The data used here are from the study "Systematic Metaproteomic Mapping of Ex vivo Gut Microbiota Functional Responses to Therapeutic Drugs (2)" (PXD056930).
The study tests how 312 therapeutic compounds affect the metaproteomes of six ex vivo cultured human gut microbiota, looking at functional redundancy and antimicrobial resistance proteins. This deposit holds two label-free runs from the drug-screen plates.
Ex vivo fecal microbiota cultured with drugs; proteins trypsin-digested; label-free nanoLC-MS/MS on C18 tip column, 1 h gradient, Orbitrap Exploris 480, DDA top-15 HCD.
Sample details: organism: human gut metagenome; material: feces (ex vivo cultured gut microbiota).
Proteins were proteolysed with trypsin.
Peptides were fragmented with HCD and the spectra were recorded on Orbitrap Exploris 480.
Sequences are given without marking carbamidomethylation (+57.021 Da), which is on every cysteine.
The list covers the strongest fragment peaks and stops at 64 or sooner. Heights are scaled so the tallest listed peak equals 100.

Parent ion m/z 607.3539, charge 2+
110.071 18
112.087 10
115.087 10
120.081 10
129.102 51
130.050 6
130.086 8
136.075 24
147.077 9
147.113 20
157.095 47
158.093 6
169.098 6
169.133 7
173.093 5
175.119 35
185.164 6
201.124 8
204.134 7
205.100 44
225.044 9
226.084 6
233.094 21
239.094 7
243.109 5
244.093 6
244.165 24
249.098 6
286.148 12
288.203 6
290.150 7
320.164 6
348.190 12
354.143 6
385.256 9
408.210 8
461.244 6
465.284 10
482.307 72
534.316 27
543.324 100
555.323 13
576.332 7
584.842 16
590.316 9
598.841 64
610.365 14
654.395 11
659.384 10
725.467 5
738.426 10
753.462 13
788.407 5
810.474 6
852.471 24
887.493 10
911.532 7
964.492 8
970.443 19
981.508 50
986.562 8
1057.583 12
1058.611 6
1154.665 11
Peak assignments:
147.077 y1 +Q
461.244 y4 +GTR
659.384 y6 +VV
887.493 y8 +VE
986.562 y9 +V
1057.583 y10 +A
555.323 b5
654.395 b6 +V
753.462 b7 +V
810.474 b8 +G
911.532 b9 +T
534.316 b10²⁺ +R
130.050 y1-NH3
286.148 y2-NH3
725.467 a7
598.841 precursor-NH3²⁺
112.087 immonium R-NH3
Interpretation: RAVVEVVGTRQ - almost certain, 99%
PTMs: none
Elemental formula: C51H92N18O16
Matched intensity: 22%
Bonds covered: 9 of 10
Observed mass: 1212.693 Da
Order not fixed by the main ion series: V4-E5